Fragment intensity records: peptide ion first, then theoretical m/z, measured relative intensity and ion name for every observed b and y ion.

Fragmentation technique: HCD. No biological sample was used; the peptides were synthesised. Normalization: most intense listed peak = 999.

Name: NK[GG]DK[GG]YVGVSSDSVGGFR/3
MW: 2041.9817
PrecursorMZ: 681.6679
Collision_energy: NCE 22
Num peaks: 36
175.119 50 y1
357.188 150 b2
379.209 40 y3
412.698 20 y8^2
436.230 280 y4
439.212 70 b5^2
456.215 80 y9^2
472.215 50 b3
488.746 270 b6^2
505.749 50 y10^2
517.257 130 b7^2
534.259 100 y11^2
535.299 130 y5
566.791 529 b8^2
583.794 80 y12^2
610.307 280 b9^2
622.331 230 y6
653.823 90 b10^2
665.325 50 y13^2
711.336 150 b11^2
714.353 60 b4
737.358 280 y7
754.852 90 b12^2
786.394 40 y14^2
804.387 110 b13^2
824.390 410 y8
832.897 40 b14^2
843.908 130 y15^2
877.416 140 b5
911.422 999 y9
976.485 200 b6
1010.490 100 y10
1033.506 110 b7
1067.512 440 y11
1132.575 90 b8
1166.580 40 y12

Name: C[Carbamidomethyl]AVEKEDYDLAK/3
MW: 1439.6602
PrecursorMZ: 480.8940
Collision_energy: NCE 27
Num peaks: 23
147.113 200 y1
218.150 120 y2
232.075 320 b2
305.166 20 y5^2
331.143 140 b3
331.234 180 y3
359.165 30 b6^2
416.679 60 b7^2
446.261 140 y4
460.186 40 b4
491.248 290 y8^2
555.769 280 y9^2
588.281 20 b5
605.304 999 y10^2
609.324 170 y5
612.266 20 b10^2
640.822 480 y11^2
717.324 10 b6
724.351 170 y6
832.351 20 b7
853.394 160 y7
981.489 70 y8
1110.441 60 b9

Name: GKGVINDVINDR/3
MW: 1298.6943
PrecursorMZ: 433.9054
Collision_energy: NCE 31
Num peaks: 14
175.119 190 y1
186.124 50 b2
259.140 30 y4^2
290.146 40 y2
342.214 100 b4
342.687 30 b7^2
404.189 420 y3
455.298 100 b5
517.273 999 y4
569.341 40 b6
616.341 90 y5
684.367 340 b7
731.368 50 y6
783.436 40 b8

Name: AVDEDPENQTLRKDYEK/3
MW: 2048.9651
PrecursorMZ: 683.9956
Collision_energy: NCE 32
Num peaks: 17
147.113 50 y1
171.113 210 b2
276.155 40 y2
286.140 90 b3
415.182 10 b4
439.219 100 y3
554.246 40 y4
647.841 70 y10^2
682.341 10 y5
712.362 30 y11^2
760.889 999 y12^2
818.402 140 y13^2
838.442 20 y6
882.924 120 y14^2
940.437 509 y15^2
1052.573 40 y8
1294.675 40 y10

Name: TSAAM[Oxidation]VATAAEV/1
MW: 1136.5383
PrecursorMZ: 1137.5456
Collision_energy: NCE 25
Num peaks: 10
331.161 88 b4
478.197 353 b5
561.288 294 y6
577.265 896 b6
648.302 999 b7
660.356 59 y7
749.350 500 b8
820.387 881 b9
891.424 852 b10
1020.467 735 b11

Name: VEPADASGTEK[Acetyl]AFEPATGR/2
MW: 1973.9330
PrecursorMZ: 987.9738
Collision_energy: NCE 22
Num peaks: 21
229.118 20 b2
232.140 20 y2
501.278 220 y5
583.272 30 b6
630.321 70 y6
670.304 30 b7
777.389 40 y7
828.373 20 b9
848.426 40 y8
873.918 999 y17^2
957.416 10 b10
1018.532 30 y9
1127.521 30 b11
1147.574 30 y10
1198.559 40 b12
1305.643 60 y12
1345.627 50 b13
1392.675 50 y13
1463.713 30 y14
1474.670 110 b14
1578.740 20 y15

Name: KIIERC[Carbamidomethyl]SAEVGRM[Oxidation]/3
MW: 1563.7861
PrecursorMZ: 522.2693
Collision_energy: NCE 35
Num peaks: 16
166.053 101 y1
239.626 10 y4^2
242.186 71 b2
355.270 20 b3
379.176 61 y3
478.244 81 y4
479.761 20 b8^2
541.247 61 y9^2
544.282 40 b9^2
593.816 10 b10^2
605.769 151 y10^2
607.287 50 y5
622.327 30 b11^2
662.311 999 y11^2
678.324 30 y6
718.853 555 y12^2

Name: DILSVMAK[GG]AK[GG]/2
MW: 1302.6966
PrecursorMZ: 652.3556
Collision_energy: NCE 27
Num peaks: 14
229.118 619 b2
261.156 490 y1
332.193 260 y2
342.202 280 b3
429.234 170 b4
538.300 190 y8^2
574.331 480 y3
594.842 210 y9^2
645.368 539 y4
776.408 999 y5
875.477 410 y6
962.509 889 y7
1043.555 160 b9
1075.593 370 y8

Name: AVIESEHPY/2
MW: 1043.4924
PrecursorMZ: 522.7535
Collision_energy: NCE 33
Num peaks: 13
171.113 979 b2
182.081 180 y1
279.134 709 y2
284.197 130 b3
413.239 30 b4
416.193 350 y3
432.217 40 b8^2
437.701 100 y7^2
545.235 80 y4
632.267 829 y5
761.310 999 y6
874.394 949 y7
973.463 20 y8

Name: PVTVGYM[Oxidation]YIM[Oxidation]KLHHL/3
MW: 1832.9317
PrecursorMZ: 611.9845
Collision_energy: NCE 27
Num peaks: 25
132.102 39 y1
136.078 65 immonium Y
197.128 389 b2
269.161 208 y2
298.176 169 b3
397.245 39 b4
406.220 78 y3
454.266 13 b5
519.304 39 y4
535.794 13 y8^2
609.312 26 y9^2
617.329 26 b6
647.399 52 y5
690.844 39 y10^2
719.354 337 y11^2
764.365 26 b7
768.889 182 y12^2
783.396 52 b13^2
794.434 91 y6
819.413 999 y13^2
868.947 208 y14^2
907.518 26 y7
927.428 26 b8
1070.582 39 y8
1217.617 13 y9